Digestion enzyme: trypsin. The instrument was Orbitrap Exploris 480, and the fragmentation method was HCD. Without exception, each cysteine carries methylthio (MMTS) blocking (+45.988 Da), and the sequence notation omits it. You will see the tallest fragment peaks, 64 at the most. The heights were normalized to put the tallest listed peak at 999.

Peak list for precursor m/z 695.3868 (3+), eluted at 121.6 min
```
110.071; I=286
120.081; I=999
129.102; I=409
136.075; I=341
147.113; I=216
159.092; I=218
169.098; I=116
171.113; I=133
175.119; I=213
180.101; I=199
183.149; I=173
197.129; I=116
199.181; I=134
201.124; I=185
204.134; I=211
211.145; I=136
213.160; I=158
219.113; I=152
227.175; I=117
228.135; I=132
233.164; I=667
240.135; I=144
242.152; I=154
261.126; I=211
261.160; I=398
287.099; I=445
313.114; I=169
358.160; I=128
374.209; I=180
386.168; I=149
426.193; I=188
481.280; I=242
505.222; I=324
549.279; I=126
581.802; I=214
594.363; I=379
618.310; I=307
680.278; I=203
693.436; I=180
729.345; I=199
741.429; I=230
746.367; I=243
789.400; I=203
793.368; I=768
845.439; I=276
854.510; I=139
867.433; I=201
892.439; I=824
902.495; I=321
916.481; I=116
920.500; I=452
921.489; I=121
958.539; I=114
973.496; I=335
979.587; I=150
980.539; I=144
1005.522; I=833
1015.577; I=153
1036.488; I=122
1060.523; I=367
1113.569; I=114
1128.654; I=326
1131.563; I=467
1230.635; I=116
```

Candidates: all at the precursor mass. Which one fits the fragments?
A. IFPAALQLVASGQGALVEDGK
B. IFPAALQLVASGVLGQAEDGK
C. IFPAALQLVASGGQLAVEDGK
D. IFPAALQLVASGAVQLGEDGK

IFPAALQLVASGAVQLGEDGK, choice D. b and y ions matched to peaks: 10 for A, 10 for B, 11 for C and 14 for D.

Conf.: 99%
Fragment matches: 120.08: imm. F; 233.16: a2; 1131.56: y12; 129.10: y1-H2O; 261.16: b2; 594.36: internal PAALQL; 1060.52: y11; 973.50: y10; 505.22: y5; 618.31: y6; 845.44: y8; 746.37: y7; 481.28: internal PAALQ; 741.43: b7; 147.11: y1; 204.13: y2; 729.35: y7-NH3; 240.14: internal PAA; 854.51: b8; 228.14: internal GAV; 916.48: y9; 1230.64: y13